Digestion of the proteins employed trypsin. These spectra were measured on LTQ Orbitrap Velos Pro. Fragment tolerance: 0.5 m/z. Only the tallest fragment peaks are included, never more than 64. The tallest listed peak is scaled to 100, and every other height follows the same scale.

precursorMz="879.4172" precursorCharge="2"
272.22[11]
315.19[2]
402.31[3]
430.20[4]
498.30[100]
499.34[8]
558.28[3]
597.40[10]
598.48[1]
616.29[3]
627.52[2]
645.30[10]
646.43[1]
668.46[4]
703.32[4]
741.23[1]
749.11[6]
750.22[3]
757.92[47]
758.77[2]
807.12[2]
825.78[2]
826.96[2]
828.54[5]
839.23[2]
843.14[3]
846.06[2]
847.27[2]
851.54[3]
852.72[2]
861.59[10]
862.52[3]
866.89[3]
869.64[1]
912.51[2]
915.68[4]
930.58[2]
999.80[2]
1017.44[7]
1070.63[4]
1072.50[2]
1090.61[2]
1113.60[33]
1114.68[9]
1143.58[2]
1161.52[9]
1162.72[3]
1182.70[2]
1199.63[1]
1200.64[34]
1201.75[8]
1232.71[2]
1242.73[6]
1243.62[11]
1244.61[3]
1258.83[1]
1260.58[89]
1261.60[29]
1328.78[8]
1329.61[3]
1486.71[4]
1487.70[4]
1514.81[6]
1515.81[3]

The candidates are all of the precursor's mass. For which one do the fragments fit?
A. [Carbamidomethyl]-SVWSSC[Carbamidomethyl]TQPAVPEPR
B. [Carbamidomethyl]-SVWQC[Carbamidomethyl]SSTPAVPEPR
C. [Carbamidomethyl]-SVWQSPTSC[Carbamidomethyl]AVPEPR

Choice C, [Carbamidomethyl]-SVWQSPTSC[Carbamidomethyl]AVPEPR. Tally of matched b and y ions: 13 for A, 16 for B and 21 for C.

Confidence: 85%
Identified fragments: {"272.22": "y2", "498.30": "y4", "597.40": "y5", "668.46": "y6", "828.54": "y7", "1113.60": "y10", "1200.64": "y11", "1328.78": "y12", "1514.81": "y13", "757.92": "y13++", "430.20": "b3", "558.28": "b4", "645.30": "b5", "930.58": "b8", "1090.61": "b9", "1161.52": "b10", "1260.58": "b11", "1486.71": "b13", "912.51": "b8-H2O", "1072.50": "b9-H2O", "1143.58": "b10-H2O", "1242.73": "b11-H2O", "1243.62": "b11-NH3", "402.31": "a3", "1232.71": "a11", "499.34": "y4 13C", "598.48": "y5 13C", "646.43": "b5 13C", "1114.68": "y10 13C", "1162.72": "b10 13C", "1201.75": "y11 13C", "1244.61": "b11-NH3 13C", "1261.60": "b11 13C", "1329.61": "y12 13C", "1487.70": "b13 13C", "1515.81": "y13 13C"}